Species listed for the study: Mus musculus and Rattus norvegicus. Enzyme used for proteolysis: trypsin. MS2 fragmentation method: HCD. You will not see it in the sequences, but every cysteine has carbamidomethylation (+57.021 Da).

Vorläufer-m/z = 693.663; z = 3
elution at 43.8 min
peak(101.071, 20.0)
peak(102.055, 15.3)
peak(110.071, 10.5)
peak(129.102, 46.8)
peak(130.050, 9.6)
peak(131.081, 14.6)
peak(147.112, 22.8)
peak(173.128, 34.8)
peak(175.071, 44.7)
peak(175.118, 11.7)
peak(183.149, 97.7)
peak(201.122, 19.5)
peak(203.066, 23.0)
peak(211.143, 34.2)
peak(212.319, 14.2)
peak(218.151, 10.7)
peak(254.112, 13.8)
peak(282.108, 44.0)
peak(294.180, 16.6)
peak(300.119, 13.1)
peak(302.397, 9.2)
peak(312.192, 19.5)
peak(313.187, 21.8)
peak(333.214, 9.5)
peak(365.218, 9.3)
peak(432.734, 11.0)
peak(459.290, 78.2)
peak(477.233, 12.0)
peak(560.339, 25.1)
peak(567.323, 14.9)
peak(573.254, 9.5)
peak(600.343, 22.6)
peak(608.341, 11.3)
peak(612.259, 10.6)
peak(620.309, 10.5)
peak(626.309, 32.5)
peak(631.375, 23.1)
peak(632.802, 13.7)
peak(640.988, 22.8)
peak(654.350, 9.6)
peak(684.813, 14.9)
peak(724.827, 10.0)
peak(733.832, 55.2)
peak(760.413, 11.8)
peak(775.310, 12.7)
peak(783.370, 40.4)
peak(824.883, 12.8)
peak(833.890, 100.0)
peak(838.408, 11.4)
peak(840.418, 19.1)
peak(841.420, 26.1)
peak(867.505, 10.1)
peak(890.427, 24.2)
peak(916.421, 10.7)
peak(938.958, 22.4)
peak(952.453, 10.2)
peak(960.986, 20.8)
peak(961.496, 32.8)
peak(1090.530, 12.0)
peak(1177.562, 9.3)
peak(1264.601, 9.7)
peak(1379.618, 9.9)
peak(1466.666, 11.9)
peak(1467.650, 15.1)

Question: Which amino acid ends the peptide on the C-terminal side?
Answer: Lysine, symbol K.

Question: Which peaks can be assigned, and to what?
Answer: y1 147.112, y4 459.290, y5 560.339, y6 631.375, y7 760.413, y9 961.496, y10 1090.530, y11 1177.562, y12 1264.601, y12++ 632.802, y13 1379.618, y14 1466.666, y14++ 733.832, y15++ 783.370, y16++ 833.890, y17++ 890.427, y18++ 938.958, y18+++ 626.309, b2 203.066, b3 300.119, y1-H2O 129.102, y14-H2O++ 724.827, y16-H2O++ 824.883, b3-H2O 282.108, a2 175.071, internal TV-CO 173.128, internal PI-CO 183.149, internal TV 201.122, internal PI 211.143, internal PIT-H2O 294.180, internal PIT 312.192, internal PSK 313.187, imm E 102.055, y14 M+1 1467.650

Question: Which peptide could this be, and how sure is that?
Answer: DSPITVSDSSESNEATPSKK [0.99]
Looks chimeric with: SAPPTLAQAQGSQGESPHSVK, 3+, precursor 693.02. Ions: y3 333.214, y5 567.323, y6 654.350, y8 840.418